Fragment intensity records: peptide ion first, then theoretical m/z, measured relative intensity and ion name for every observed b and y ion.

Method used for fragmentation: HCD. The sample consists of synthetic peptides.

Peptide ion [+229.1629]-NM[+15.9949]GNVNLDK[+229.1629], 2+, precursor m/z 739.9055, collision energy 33
344.2131	240 (b(1))
376.2757	999 (y(1))
491.3027	130 (y(2))
548.2700	20 (b(3))
604.3867	60 (y(3))
662.3129	60 (b(4))
718.4297	210 (y(4))
761.3813	40 (b(5))
817.4981	60 (y(5))
875.4243	30 (b(6))
931.5410	30 (y(6))
988.5625	100 (y(7))
1103.5353	100 (b(8))
1135.5979	10 (y(8))

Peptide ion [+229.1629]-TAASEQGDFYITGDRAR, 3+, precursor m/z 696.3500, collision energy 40
175.1190	569 (y(1))
201.6322	879 (y(3)^2+)
246.1561	480 (y(2))
259.1457	20 (y(4)^2+)
287.6564	80 (y(5)^2+)
331.2179	380 (b(1))
338.1803	140 (y(6)^2+)
394.7223	160 (y(7)^2+)
402.2572	999 (y(3))
473.2921	969 (b(3))
476.2540	140 (y(8)^2+)
549.7881	689 (y(9)^2+)
560.3242	809 (b(4))
574.3056	70 (y(5))
607.3016	40 (y(10)^2+)
635.8124	30 (y(11)^2+)
675.3533	180 (y(6))
689.3668	829 (b(5))
699.8417	70 (y(12)^2+)
788.4373	110 (y(7))
817.4253	170 (b(6))
843.3975	50 (y(15)^2+)
874.4468	100 (b(7))
878.9161	30 (y(16)^2+)
951.5007	40 (y(8))
956.9656	40 (b(16)^2+)
989.4737	779 (b(8))
1098.5691	50 (y(9))
1136.5421	140 (b(9))
1299.6055	20 (b(10))

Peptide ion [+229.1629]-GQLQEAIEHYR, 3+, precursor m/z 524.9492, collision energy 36
175.1190	290 (y(1))
238.1242	100 (y(3)^2+)
287.1917	80 (b(1))
338.1823	150 (y(2))
359.1876	20 (y(5)^2+)
394.7061	50 (y(6)^2+)
415.2502	999 (b(2))
475.2412	330 (y(3))
528.3343	629 (b(3))
604.2838	480 (y(4))
656.3929	310 (b(4))
717.3679	350 (y(5))
785.4355	220 (b(5))
788.4050	330 (y(6))
856.4726	180 (b(6))
917.4476	320 (y(7))
969.5566	20 (b(7))
1045.5061	20 (y(8))

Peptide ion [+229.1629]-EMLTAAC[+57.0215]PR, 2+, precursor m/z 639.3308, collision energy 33
175.1190	267 (y(1))
272.1717	422 (y(2))
359.2128	999 (b(1))
490.2533	549 (b(2))
503.2395	141 (y(4))
574.2766	267 (y(5))
603.3373	492 (b(3))
675.3243	619 (y(6))
704.3850	436 (b(4))
775.4221	647 (b(5))
788.4083	520 (y(7))
846.4592	929 (b(6))
919.4488	774 (y(8))
1006.4899	549 (b(7))

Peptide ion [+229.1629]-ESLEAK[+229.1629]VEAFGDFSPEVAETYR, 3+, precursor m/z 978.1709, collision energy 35
175.1190	370 (y(1))
338.1823	90 (y(2))
359.2128	340 (b(1))
439.2299	290 (y(3))
446.2448	210 (b(2))
482.7404	30 (y(8)^2+)
526.2563	50 (y(9)^2+)
558.8369	470 (b(6)^2+)
559.3289	410 (b(3))
568.2725	70 (y(4))
608.3711	350 (b(7)^2+)
639.3097	160 (y(5))
672.8924	939 (b(8)^2+)
688.3715	380 (b(4))
708.4109	549 (b(9)^2+)
738.3781	280 (y(6))
759.4086	170 (b(5))
781.9451	280 (b(10)^2+)
810.4559	140 (b(11)^2+)
867.9694	999 (b(12)^2+)
941.5035	250 (b(13)^2+)
964.4734	559 (y(8))
985.0196	420 (b(14)^2+)
1051.5055	250 (y(9))
1087.5520	70 (y(17)^2+)
1098.0673	220 (b(16)^2+)
1116.6665	60 (b(6))
1123.0706	130 (y(18)^2+)
1147.6014	80 (b(17)^2+)
1183.1200	40 (b(18)^2+)
1198.5739	739 (y(10))
1215.7349	30 (b(7))
1244.1339	40 (y(20)^2+)
1247.6414	40 (b(19)^2+)
1287.6499	110 (y(21)^2+)
1313.6008	110 (y(11))
1344.7775	40 (b(8))
1370.6223	350 (y(12))
1379.6968	110 (b(21)^2+)
1415.8146	20 (b(9))
1517.6907	190 (y(13))
1588.7278	190 (y(14))
1717.7704	130 (y(15))
1734.9314	30 (b(12))
1816.8389	70 (y(16))

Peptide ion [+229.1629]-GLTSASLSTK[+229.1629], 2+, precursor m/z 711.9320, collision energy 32
287.1917	599 (b(1))
376.2757	959 (y(1))
400.2757	769 (b(2))
477.3234	619 (y(2))
501.3234	509 (b(3))
564.3555	999 (y(3))
588.3555	529 (b(4))
659.3926	689 (b(5))
677.4395	370 (y(4))
746.4246	819 (b(6))
764.4716	919 (y(5))
835.5087	509 (y(6))
859.5087	539 (b(7))
922.5406	749 (y(7))
946.5406	460 (b(8))
1023.5884	849 (y(8))
1047.5884	190 (b(9))
1136.6724	250 (y(9))

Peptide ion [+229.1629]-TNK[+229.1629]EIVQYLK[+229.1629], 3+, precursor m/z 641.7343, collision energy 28
331.2179	40 (b(1))
376.2757	230 (y(1))
390.7445	10 (y(4)^2+)
401.7630	50 (b(3)^2+)
445.2608	20 (b(2))
466.2843	350 (b(4)^2+)
489.3598	200 (y(2))
522.8263	440 (b(5)^2+)
572.3605	480 (b(6)^2+)
636.3898	999 (b(7)^2+)
652.4232	260 (y(3))
717.9215	200 (b(8)^2+)
739.9709	20 (y(8)^2+)
774.4635	110 (b(9)^2+)
780.4817	170 (y(4))
796.9924	40 (y(9)^2+)
879.5501	130 (y(5))
992.6342	20 (y(6))
1044.6454	20 (b(5))
1143.7137	20 (b(6))

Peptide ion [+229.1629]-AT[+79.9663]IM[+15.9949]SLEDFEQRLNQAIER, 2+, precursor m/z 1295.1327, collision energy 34
175.1190	999 (y(1))
301.2073	280 (b(1))
304.1616	140 (y(2))
417.2456	70 (y(3))
482.2213	150 (b(2))
488.2827	150 (y(4))
564.3176	100 (y(9)^2+)
595.3054	120 (b(3))
616.3413	130 (y(5))
702.3731	380 (y(11)^2+)
730.3842	150 (y(6))
742.3408	90 (b(4))
759.8866	100 (y(12)^2+)
843.4683	190 (y(7))
880.9500	140 (y(14)^2+)
924.4659	230 (y(15)^2+)
997.9836	160 (y(16)^2+)
1054.5256	410 (y(17)^2+)
1127.6279	410 (y(9))
1186.5264	210 (b(8))
1403.7390	519 (y(11))
1518.7660	90 (y(12))

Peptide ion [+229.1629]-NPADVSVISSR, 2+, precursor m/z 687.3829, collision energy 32
175.1190	440 (y(1))
262.1510	50 (y(2))
344.2131	509 (b(1))
349.1830	40 (y(3))
441.2659	30 (b(2))
462.2671	50 (y(4))
515.7800	60 (y(10)^2+)
561.3355	40 (y(5))
627.3300	390 (b(4))
648.3675	80 (y(6))
726.3984	90 (b(5))
747.4359	500 (y(7))
813.4304	120 (b(6))
862.4629	80 (y(8))
912.4988	190 (b(7))
933.5000	50 (y(9))
1025.5829	140 (b(8))
1030.5527	999 (y(10))
1112.6149	50 (b(9))
1199.6470	210 (b(10))

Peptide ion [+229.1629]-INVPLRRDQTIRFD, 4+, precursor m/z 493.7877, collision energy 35
134.0448	50 (y(1))
281.1132	40 (y(2))
343.2543	200 (b(1))
360.2397	40 (b(7)^3+)
398.5821	440 (b(8)^3+)
437.2143	50 (y(3))
441.2682	40 (b(9)^3+)
457.2972	999 (b(2))
472.9284	30 (y(11)^3+)
474.9508	60 (b(10)^3+)
505.9512	30 (y(12)^3+)
512.6455	70 (b(11)^3+)
525.7700	20 (y(8)^2+)
543.9655	50 (y(13)^3+)
550.2984	70 (y(4))
556.3656	170 (b(3))
564.6792	20 (b(12)^3+)
597.3694	30 (b(8)^2+)
651.3461	90 (y(5))
708.8890	30 (y(11)^2+)
758.4232	10 (y(12)^2+)
768.4646	10 (b(11)^2+)
779.4046	160 (y(6))
815.4446	10 (y(13)^2+)
894.4316	20 (y(7))

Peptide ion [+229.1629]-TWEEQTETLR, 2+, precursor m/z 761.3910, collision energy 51
175.1190	999 (y(1))
288.2030	160 (y(2))
331.2179	679 (b(1))
389.2507	150 (y(3))
517.2972	380 (b(2))
518.2933	90 (y(4))
619.3409	60 (y(5))
646.3398	589 (b(3))
775.3824	250 (b(4))
876.4421	30 (y(7))
903.4410	70 (b(5))
1005.4847	10 (y(8))